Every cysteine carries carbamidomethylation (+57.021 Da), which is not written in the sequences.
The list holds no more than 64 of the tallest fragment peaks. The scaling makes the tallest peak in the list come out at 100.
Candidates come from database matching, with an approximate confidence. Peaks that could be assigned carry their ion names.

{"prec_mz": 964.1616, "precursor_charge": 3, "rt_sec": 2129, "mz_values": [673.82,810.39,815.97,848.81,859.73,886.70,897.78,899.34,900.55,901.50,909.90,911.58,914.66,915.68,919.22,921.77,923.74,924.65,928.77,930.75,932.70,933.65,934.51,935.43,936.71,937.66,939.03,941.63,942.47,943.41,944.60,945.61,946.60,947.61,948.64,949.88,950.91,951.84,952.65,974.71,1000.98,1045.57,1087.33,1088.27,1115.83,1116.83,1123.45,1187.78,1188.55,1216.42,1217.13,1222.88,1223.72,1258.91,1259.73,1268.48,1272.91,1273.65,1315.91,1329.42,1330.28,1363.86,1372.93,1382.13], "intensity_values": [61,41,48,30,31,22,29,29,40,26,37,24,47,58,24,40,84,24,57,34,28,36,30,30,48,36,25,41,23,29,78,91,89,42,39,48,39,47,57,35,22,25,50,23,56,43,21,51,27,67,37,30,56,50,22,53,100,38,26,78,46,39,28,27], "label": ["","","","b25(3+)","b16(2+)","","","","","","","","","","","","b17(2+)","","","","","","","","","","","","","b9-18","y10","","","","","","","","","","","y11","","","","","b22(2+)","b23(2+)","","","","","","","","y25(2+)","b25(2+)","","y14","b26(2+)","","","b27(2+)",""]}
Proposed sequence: AQRPSQVHGLRDETAAQTPGSGEAVLSK, probability 0.90
Molecular formula: C120H200N40O43
Calculated monoisotopic mass: 2889.4693 Da
Explained intensity: 24%
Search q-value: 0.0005
From protein: Transport and Golgi organization protein 1 homolog (Mia3, Q8BI84)
Residues: 800-827
Taxon: Mus musculus
Observed mass: 2889.463 Da

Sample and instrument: Sampled organism(s): Mus musculus. Digest: trypsin. Note that the data were acquired on LTQ Orbitrap with CID fragmentation. MS2 resolution: low (0.5 m/z tolerance).